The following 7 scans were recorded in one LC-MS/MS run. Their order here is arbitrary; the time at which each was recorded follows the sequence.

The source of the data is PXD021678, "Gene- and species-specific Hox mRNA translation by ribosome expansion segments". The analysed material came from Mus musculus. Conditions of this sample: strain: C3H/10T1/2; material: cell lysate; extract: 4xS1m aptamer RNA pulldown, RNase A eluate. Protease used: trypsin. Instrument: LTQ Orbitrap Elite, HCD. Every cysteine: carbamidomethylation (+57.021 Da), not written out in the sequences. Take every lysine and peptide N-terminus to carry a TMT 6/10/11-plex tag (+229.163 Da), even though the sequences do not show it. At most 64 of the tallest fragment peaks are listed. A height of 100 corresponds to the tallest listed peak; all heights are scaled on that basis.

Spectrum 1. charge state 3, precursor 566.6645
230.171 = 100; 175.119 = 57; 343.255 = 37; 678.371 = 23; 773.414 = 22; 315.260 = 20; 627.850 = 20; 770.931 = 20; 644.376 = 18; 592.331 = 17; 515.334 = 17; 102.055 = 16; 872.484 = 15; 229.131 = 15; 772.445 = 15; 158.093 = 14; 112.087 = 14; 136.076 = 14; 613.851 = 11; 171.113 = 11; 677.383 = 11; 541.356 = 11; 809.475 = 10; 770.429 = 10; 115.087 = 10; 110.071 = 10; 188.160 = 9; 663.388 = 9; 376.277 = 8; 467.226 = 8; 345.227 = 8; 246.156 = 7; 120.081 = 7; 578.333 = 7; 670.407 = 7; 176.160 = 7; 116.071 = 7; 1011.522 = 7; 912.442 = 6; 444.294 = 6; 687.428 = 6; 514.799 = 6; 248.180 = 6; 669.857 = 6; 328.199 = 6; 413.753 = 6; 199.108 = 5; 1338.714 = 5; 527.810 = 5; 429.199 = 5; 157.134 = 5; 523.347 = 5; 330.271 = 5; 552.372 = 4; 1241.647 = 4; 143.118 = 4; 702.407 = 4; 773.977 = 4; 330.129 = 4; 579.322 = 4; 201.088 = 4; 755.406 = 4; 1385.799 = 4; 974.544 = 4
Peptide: LPTERVEEAVVAR - 0.99
Peak identities:
230.171 = 100 = whole tag; 175.119 = 57 = y1; 343.255 = 37 = b1; 678.371 = 23 = y12^2+; 773.414 = 22 = y7; 315.260 = 20 = a1; 627.850 = 20 = b9^2+; 770.931 = 20 = n/a; 644.376 = 18 = y6; 592.331 = 17 = b8^2+; 515.334 = 17 = y5; 102.055 = 16 = Imm-E; 872.484 = 15 = y8; 229.131 = 15 = y2-17; 772.445 = 15 = n/a; 158.093 = 14 = y1-17; 112.087 = 14 = Imm-R-17; 136.076 = 14 = n/a; 613.851 = 11 = n/a; 171.113 = 11 = internal-AV; 677.383 = 11 = b10^2+; 541.356 = 11 = b3; 809.475 = 10 = b5-17; 770.429 = 10 = n/a; 115.087 = 10 = n/a; 110.071 = 10 = n/a; 188.160 = 9 = n/a; 663.388 = 9 = n/a; 376.277 = 8 = n/a; 467.226 = 8 = n/a; 345.227 = 8 = y3; 246.156 = 7 = y2; 120.081 = 7 = n/a; 578.333 = 7 = n/a; 670.407 = 7 = b4; 176.160 = 7 = n/a; 116.071 = 7 = n/a; 1011.522 = 7 = n/a; 912.442 = 6 = n/a; 444.294 = 6 = y4; 687.428 = 6 = n/a; 514.799 = 6 = y9^2+; 248.180 = 6 = n/a; 669.857 = 6 = y12-17^2+; 328.199 = 6 = y3-17; 413.753 = 6 = b5^2+; 199.108 = 5 = internal-PT; 1338.714 = 5 = y12-17; 527.810 = 5 = b7^2+; 429.199 = 5 = internal-VEEA; 157.134 = 5 = n/a; 523.347 = 5 = b3-18; 330.271 = 5 = n/a; 552.372 = 4 = n/a; 1241.647 = 4 = y11-17; 143.118 = 4 = internal-AV-28; 702.407 = 4 = n/a; 773.977 = 4 = n/a; 330.129 = 4 = internal-EEA; 579.322 = 4 = y10^2+; 201.088 = 4 = internal-EA; 755.406 = 4 = y7-18; 1385.799 = 4 = n/a; 974.544 = 4 = n/a
tR = 142.8 min

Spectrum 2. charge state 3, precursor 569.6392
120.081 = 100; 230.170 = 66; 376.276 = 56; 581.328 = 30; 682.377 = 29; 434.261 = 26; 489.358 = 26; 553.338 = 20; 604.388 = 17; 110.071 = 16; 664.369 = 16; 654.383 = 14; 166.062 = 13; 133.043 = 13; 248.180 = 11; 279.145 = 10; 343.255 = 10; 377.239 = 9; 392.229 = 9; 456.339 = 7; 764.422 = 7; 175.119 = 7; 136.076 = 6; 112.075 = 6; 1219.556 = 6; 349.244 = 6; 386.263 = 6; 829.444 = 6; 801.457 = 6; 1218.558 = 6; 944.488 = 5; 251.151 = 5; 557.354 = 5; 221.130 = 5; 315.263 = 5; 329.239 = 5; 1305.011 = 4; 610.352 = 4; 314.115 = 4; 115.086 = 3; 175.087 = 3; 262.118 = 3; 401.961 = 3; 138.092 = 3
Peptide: FGFTFNCDIK - 0.99
Peak identities:
120.081 = 100 = Imm-F; 230.170 = 66 = whole tag; 376.276 = 56 = y1; 581.328 = 30 = b3; 682.377 = 29 = b4; 434.261 = 26 = b2; 489.358 = 26 = y2; 553.338 = 20 = a3; 604.388 = 17 = y3; 110.071 = 16 = n/a; 664.369 = 16 = b4-18; 654.383 = 14 = a4; 166.062 = 13 = n/a; 133.043 = 13 = Imm-C(cam); 248.180 = 11 = n/a; 279.145 = 10 = n/a; 343.255 = 10 = n/a; 377.239 = 9 = b1; 392.229 = 9 = n/a; 456.339 = 7 = n/a; 764.422 = 7 = y4; 175.119 = 7 = n/a; 136.076 = 6 = n/a; 112.075 = 6 = n/a; 1219.556 = 6 = b8 isotope; 349.244 = 6 = a1; 386.263 = 6 = n/a; 829.444 = 6 = b5; 801.457 = 6 = n/a; 1218.558 = 6 = b8; 944.488 = 5 = n/a; 251.151 = 5 = n/a; 557.354 = 5 = n/a; 221.130 = 5 = n/a; 315.263 = 5 = n/a; 329.239 = 5 = n/a; 1305.011 = 4 = n/a; 610.352 = 4 = n/a; 314.115 = 4 = n/a; 115.086 = 3 = n/a; 175.087 = 3 = n/a; 262.118 = 3 = internal-FN; 401.961 = 3 = n/a; 138.092 = 3 = n/a
tR = 176.9 min

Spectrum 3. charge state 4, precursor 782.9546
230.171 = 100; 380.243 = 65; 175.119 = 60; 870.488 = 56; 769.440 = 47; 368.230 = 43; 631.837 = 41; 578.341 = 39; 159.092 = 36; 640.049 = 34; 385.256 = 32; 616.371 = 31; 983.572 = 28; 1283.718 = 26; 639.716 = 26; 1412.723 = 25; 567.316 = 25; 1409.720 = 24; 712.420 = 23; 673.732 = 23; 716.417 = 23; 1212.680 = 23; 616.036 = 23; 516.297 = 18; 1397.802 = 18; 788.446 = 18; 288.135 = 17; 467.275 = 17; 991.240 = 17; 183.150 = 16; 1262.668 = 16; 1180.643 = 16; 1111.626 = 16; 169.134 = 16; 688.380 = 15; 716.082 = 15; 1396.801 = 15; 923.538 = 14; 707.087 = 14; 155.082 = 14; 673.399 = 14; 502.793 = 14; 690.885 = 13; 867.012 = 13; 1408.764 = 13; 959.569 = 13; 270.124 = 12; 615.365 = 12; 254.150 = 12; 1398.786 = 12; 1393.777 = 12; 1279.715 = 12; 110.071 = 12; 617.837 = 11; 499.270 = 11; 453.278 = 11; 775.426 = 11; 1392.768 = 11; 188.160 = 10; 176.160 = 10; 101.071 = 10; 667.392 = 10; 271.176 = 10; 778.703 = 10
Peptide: KGDSSAEELKLATQLTGPVMPIR - 0.99
Peak identities:
230.171 = 100 = whole tag; 380.243 = 65 = b3^2+; 175.119 = 60 = y1; 870.488 = 56 = y8; 769.440 = 47 = y7; 368.230 = 43 = y3-17; 631.837 = 41 = b8^2+; 578.341 = 39 = b10^3+; 159.092 = 36 = n/a; 640.049 = 34 = b12^3+ isotope; 385.256 = 32 = y3; 616.371 = 31 = b11^3+ isotope; 983.572 = 28 = y9; 1283.718 = 26 = y12; 639.716 = 26 = b12^3+; 1412.723 = 25 = n/a; 567.316 = 25 = b7^2+; 1409.720 = 24 = n/a; 712.420 = 23 = y6; 673.732 = 23 = b13^3+ isotope; 716.417 = 23 = b14^3+ isotope; 1212.680 = 23 = y11; 616.036 = 23 = b11^3+; 516.297 = 18 = y4; 1397.802 = 18 = y13 isotope; 788.446 = 18 = n/a; 288.135 = 17 = n/a; 467.275 = 17 = b5^2+; 991.240 = 17 = n/a; 183.150 = 16 = n/a; 1262.668 = 16 = b8; 1180.643 = 16 = n/a; 1111.626 = 16 = y10; 169.134 = 16 = n/a; 688.380 = 15 = b9^2+; 716.082 = 15 = b14^3+; 1396.801 = 15 = y13; 923.538 = 14 = n/a; 707.087 = 14 = n/a; 155.082 = 14 = internal-GP; 673.399 = 14 = b13^3+; 502.793 = 14 = b6^2+; 690.885 = 13 = n/a; 867.012 = 13 = b10^2+; 1408.764 = 13 = n/a; 959.569 = 13 = n/a; 270.124 = 12 = n/a; 615.365 = 12 = y5; 254.150 = 12 = internal-GPV; 1398.786 = 12 = n/a; 1393.777 = 12 = n/a; 1279.715 = 12 = n/a; 110.071 = 12 = n/a; 617.837 = 11 = n/a; 499.270 = 11 = y4-17; 453.278 = 11 = n/a; 775.426 = 11 = n/a; 1392.768 = 11 = n/a; 188.160 = 10 = n/a; 176.160 = 10 = n/a; 101.071 = 10 = Imm-Q; 667.392 = 10 = n/a; 271.176 = 10 = y2-17; 778.703 = 10 = prec-17^4+
tR = 171.8 min

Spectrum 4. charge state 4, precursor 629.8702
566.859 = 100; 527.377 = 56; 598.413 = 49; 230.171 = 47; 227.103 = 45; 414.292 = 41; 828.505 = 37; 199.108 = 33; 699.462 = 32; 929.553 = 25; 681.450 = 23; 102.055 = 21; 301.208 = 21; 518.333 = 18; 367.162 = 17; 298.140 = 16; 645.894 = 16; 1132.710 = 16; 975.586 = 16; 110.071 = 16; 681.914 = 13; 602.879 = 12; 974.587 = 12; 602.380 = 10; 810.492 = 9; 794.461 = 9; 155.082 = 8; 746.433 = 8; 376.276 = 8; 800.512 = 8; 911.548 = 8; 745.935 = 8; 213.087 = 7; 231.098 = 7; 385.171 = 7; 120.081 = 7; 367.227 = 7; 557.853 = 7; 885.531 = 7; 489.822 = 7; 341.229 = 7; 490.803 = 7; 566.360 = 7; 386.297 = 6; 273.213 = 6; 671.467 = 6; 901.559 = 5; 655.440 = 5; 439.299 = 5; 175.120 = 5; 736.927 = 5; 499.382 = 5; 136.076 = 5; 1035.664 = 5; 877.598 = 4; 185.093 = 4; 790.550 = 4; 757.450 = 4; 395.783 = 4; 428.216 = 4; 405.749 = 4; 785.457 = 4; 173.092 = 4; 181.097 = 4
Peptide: ALLATETPEASAPGTSGKK - 0.99
Peak identities:
566.859 = 100 = y7^2+; 527.377 = 56 = b3; 598.413 = 49 = b4; 230.171 = 47 = whole tag; 227.103 = 45 = internal-PE; 414.292 = 41 = b2; 828.505 = 37 = b6; 199.108 = 33 = internal-TP; 699.462 = 32 = b5; 929.553 = 25 = b7; 681.450 = 23 = b5-18; 102.055 = 21 = Imm-E; 301.208 = 21 = b1; 518.333 = 18 = y6^2+; 367.162 = 17 = n/a; 298.140 = 16 = internal-PEA; 645.894 = 16 = y9^2+; 1132.710 = 16 = y7; 975.586 = 16 = n/a; 110.071 = 16 = n/a; 681.914 = 13 = n/a; 602.879 = 12 = y8^2+ isotope; 974.587 = 12 = n/a; 602.380 = 10 = y8^2+; 810.492 = 9 = b6-18; 794.461 = 9 = y12^2+; 155.082 = 8 = internal-PG; 746.433 = 8 = y11^2+ isotope; 376.276 = 8 = y1; 800.512 = 8 = a6; 911.548 = 8 = b7-18; 745.935 = 8 = y11^2+; 213.087 = 7 = internal-TE-18; 231.098 = 7 = internal-TE; 385.171 = 7 = internal-PEAS; 120.081 = 7 = n/a; 367.227 = 7 = n/a; 557.853 = 7 = y7-18^2+; 885.531 = 7 = n/a; 489.822 = 7 = y5^2+; 341.229 = 7 = n/a; 490.803 = 7 = n/a; 566.360 = 7 = n/a; 386.297 = 6 = a2; 273.213 = 6 = a1; 671.467 = 6 = a5; 901.559 = 5 = a7; 655.440 = 5 = n/a; 439.299 = 5 = y4^2+; 175.120 = 5 = n/a; 736.927 = 5 = y11-18^2+; 499.382 = 5 = a3; 136.076 = 5 = n/a; 1035.664 = 5 = y6; 877.598 = 4 = n/a; 185.093 = 4 = n/a; 790.550 = 4 = y3; 757.450 = 4 = n/a; 395.783 = 4 = y3^2+; 428.216 = 4 = n/a; 405.749 = 4 = n/a; 785.457 = 4 = y12-18^2+; 173.092 = 4 = internal-AT; 181.097 = 4 = internal-TP-18
tR = 141.3 min

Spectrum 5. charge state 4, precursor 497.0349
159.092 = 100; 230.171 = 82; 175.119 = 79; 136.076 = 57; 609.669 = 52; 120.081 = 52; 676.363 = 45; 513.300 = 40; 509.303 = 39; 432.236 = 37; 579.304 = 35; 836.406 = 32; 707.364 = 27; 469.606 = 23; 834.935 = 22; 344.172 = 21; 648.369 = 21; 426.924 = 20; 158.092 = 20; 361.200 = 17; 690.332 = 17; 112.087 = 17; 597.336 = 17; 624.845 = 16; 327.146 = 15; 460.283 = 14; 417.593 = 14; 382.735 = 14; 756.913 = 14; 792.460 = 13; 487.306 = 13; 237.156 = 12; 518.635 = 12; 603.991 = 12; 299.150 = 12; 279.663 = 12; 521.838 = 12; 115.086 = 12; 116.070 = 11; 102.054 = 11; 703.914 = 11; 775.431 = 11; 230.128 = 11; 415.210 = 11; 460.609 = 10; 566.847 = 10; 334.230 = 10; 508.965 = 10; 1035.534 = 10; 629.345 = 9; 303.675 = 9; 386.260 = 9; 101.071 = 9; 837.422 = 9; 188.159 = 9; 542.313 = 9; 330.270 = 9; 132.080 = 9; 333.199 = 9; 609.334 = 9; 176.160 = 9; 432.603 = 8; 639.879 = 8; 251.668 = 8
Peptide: SRGYVKEQFAWR - 0.99
Peak identities:
159.092 = 100 = Imm-W; 230.171 = 82 = whole tag; 175.119 = 79 = y1; 136.076 = 57 = Imm-Y; 609.669 = 52 = n/a; 120.081 = 52 = Imm-F; 676.363 = 45 = b4-17; 513.300 = 40 = b3-17; 509.303 = 39 = n/a; 432.236 = 37 = y3; 579.304 = 35 = y4; 836.406 = 32 = y6; 707.364 = 27 = y5; 469.606 = 23 = b8^3+; 834.935 = 22 = n/a; 344.172 = 21 = y2-17; 648.369 = 21 = n/a; 426.924 = 20 = b7^3+; 158.092 = 20 = y1-17; 361.200 = 17 = y2; 690.332 = 17 = y5-17; 112.087 = 17 = Imm-R-17; 597.336 = 17 = y7^2+; 624.845 = 16 = n/a; 327.146 = 15 = n/a; 460.283 = 14 = n/a; 417.593 = 14 = n/a; 382.735 = 14 = n/a; 756.913 = 14 = y10^2+; 792.460 = 13 = b5; 487.306 = 13 = internal-KE; 237.156 = 12 = b2^2+; 518.635 = 12 = b9^3+; 603.991 = 12 = n/a; 299.150 = 12 = n/a; 279.663 = 12 = n/a; 521.838 = 12 = n/a; 115.086 = 12 = n/a; 116.070 = 11 = n/a; 102.054 = 11 = Imm-E; 703.914 = 11 = b8^2+; 775.431 = 11 = b5-17; 230.128 = 11 = n/a; 415.210 = 11 = y3-17; 460.609 = 10 = n/a; 566.847 = 10 = b6-17^2+; 334.230 = 10 = n/a; 508.965 = 10 = n/a; 1035.534 = 10 = n/a; 629.345 = 9 = n/a; 303.675 = 9 = n/a; 386.260 = 9 = n/a; 101.071 = 9 = Imm-Q; 837.422 = 9 = n/a; 188.159 = 9 = n/a; 542.313 = 9 = b10^3+; 330.270 = 9 = n/a; 132.080 = 9 = n/a; 333.199 = 9 = n/a; 609.334 = 9 = n/a; 176.160 = 9 = n/a; 432.603 = 8 = n/a; 639.879 = 8 = b7^2+; 251.668 = 8 = n/a
tR = 134.2 min

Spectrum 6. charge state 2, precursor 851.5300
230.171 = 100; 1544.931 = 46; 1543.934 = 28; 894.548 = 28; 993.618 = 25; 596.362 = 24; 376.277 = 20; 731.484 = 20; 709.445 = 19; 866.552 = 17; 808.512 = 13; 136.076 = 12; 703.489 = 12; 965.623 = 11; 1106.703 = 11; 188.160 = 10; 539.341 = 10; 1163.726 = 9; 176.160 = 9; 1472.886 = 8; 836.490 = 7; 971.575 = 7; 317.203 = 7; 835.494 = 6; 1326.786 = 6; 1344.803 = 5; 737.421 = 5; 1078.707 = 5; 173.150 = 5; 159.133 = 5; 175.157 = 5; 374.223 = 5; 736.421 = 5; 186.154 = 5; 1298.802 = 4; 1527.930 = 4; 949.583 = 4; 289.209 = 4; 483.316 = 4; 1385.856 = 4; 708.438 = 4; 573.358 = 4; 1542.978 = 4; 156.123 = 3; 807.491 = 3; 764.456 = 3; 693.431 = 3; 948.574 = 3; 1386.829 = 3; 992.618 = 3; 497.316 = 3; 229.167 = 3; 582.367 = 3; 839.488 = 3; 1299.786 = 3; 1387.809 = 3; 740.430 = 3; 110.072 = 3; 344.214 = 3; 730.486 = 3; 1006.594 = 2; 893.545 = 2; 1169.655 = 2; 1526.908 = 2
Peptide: SGKYVLGYK - 0.99
Peak identities:
230.171 = 100 = whole tag; 1544.931 = 46 = n/a; 1543.934 = 28 = n/a; 894.548 = 28 = b4; 993.618 = 25 = b5; 596.362 = 24 = y3; 376.277 = 20 = y1; 731.484 = 20 = b3; 709.445 = 19 = y4; 866.552 = 17 = a4; 808.512 = 13 = y5; 136.076 = 12 = Imm-Y; 703.489 = 12 = a3; 965.623 = 11 = a5; 1106.703 = 11 = b6; 188.160 = 10 = n/a; 539.341 = 10 = y2; 1163.726 = 9 = b7; 176.160 = 9 = n/a; 1472.886 = 8 = n/a; 836.490 = 7 = n/a; 971.575 = 7 = y6; 317.203 = 7 = b1; 835.494 = 6 = n/a; 1326.786 = 6 = b8; 1344.803 = 5 = n/a; 737.421 = 5 = n/a; 1078.707 = 5 = a6; 173.150 = 5 = n/a; 159.133 = 5 = n/a; 175.157 = 5 = n/a; 374.223 = 5 = b2; 736.421 = 5 = n/a; 186.154 = 5 = n/a; 1298.802 = 4 = n/a; 1527.930 = 4 = n/a; 949.583 = 4 = n/a; 289.209 = 4 = a1; 483.316 = 4 = n/a; 1385.856 = 4 = y8; 708.438 = 4 = n/a; 573.358 = 4 = b7-18^2+; 1542.978 = 4 = n/a; 156.123 = 3 = n/a; 807.491 = 3 = n/a; 764.456 = 3 = n/a; 693.431 = 3 = y8^2+; 948.574 = 3 = n/a; 1386.829 = 3 = n/a; 992.618 = 3 = n/a; 497.316 = 3 = b5^2+; 229.167 = 3 = n/a; 582.367 = 3 = b7^2+; 839.488 = 3 = n/a; 1299.786 = 3 = n/a; 1387.809 = 3 = n/a; 740.430 = 3 = n/a; 110.072 = 3 = n/a; 344.214 = 3 = n/a; 730.486 = 3 = n/a; 1006.594 = 2 = n/a; 893.545 = 2 = n/a; 1169.655 = 2 = n/a; 1526.908 = 2 = n/a
tR = 139.8 min

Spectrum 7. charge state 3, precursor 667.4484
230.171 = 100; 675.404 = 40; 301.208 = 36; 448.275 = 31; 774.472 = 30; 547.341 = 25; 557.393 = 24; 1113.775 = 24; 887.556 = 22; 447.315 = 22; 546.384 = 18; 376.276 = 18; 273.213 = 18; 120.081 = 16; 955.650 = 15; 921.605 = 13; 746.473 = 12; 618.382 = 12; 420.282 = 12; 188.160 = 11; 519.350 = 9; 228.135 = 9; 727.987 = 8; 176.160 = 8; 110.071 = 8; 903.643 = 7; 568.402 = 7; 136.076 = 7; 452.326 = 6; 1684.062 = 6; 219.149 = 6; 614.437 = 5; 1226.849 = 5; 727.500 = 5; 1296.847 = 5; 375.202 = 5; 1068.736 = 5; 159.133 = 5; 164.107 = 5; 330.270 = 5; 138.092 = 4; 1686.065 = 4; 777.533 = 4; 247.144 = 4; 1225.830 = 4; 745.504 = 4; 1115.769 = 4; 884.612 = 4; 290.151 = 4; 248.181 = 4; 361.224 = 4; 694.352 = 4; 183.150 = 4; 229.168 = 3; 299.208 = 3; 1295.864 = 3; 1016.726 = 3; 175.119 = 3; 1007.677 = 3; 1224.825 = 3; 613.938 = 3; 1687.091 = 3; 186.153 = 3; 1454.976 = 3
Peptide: AFVAGVLPLKVAK - 0.99
Peak identities:
230.171 = 100 = whole tag; 675.404 = 40 = b5; 301.208 = 36 = b1; 448.275 = 31 = b2; 774.472 = 30 = b6; 547.341 = 25 = b3; 557.393 = 24 = y6^2+; 1113.775 = 24 = y6; 887.556 = 22 = b7; 447.315 = 22 = y2; 546.384 = 18 = y3; 376.276 = 18 = y1; 273.213 = 18 = a1; 120.081 = 16 = Imm-F; 955.650 = 15 = n/a; 921.605 = 13 = n/a; 746.473 = 12 = a6; 618.382 = 12 = b4; 420.282 = 12 = a2; 188.160 = 11 = n/a; 519.350 = 9 = a3; 228.135 = 9 = internal-VAG; 727.987 = 8 = b10^2+; 176.160 = 8 = n/a; 110.071 = 8 = n/a; 903.643 = 7 = y4; 568.402 = 7 = internal-PLK; 136.076 = 7 = n/a; 452.326 = 6 = y4^2+; 1684.062 = 6 = n/a; 219.149 = 6 = internal-FV-28; 614.437 = 5 = n/a; 1226.849 = 5 = y7; 727.500 = 5 = y10^2+; 1296.847 = 5 = n/a; 375.202 = 5 = internal-FVAG; 1068.736 = 5 = n/a; 159.133 = 5 = n/a; 164.107 = 5 = n/a; 330.270 = 5 = n/a; 138.092 = 4 = n/a; 1686.065 = 4 = n/a; 777.533 = 4 = n/a; 247.144 = 4 = internal-FV; 1225.830 = 4 = n/a; 745.504 = 4 = n/a; 1115.769 = 4 = n/a; 884.612 = 4 = n/a; 290.151 = 4 = n/a; 248.181 = 4 = n/a; 361.224 = 4 = n/a; 694.352 = 4 = n/a; 183.150 = 4 = n/a; 229.168 = 3 = n/a; 299.208 = 3 = n/a; 1295.864 = 3 = n/a; 1016.726 = 3 = y5; 175.119 = 3 = n/a; 1007.677 = 3 = n/a; 1224.825 = 3 = n/a; 613.938 = 3 = y7^2+; 1687.091 = 3 = n/a; 186.153 = 3 = n/a; 1454.976 = 3 = n/a
tR = 181.7 min